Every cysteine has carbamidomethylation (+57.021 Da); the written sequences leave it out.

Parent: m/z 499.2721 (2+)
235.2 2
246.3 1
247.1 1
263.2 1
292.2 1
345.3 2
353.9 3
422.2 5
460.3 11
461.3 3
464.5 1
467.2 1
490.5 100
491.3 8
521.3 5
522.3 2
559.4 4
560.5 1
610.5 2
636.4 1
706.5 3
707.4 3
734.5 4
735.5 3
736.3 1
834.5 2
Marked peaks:
246.3 → y2
345.3 → y3
460.3 → y4
559.4 → y5
706.5 → y6
353.9 → y6^2
292.2 → b2
422.2 → b3-17
521.3 → b4-17
734.5 → b6-18
834.5 → b7-17
490.5 → parent-18^2
461.3 → y4 13C
522.3 → b4-17 13C
560.5 → y5 13C
Candidates, best first:
1) QYFVDVVK, secure, 99%
Modifications: none
Molecular formula: C48H72N10O13
Calculated mass: 996.5280 Da
Matched intensity: 85%
Bonds covered: 5 of 7
Neutral mass: 996.530 Da

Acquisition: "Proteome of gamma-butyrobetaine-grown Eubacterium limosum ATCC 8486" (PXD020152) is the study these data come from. Taxonomy: Eubacterium limosum. Sample details: strain: ATCC 8486; genome: CP019962.1; material: cells; treatment: gamma-butyrobetaine as growth substrate; dose: 50 mM; medium: defined anaerobic low salt medium. The protease used was trypsin. Instrument for these spectra: Orbitrap Fusion. The fragment scans are low resolution (about ±0.5 m/z).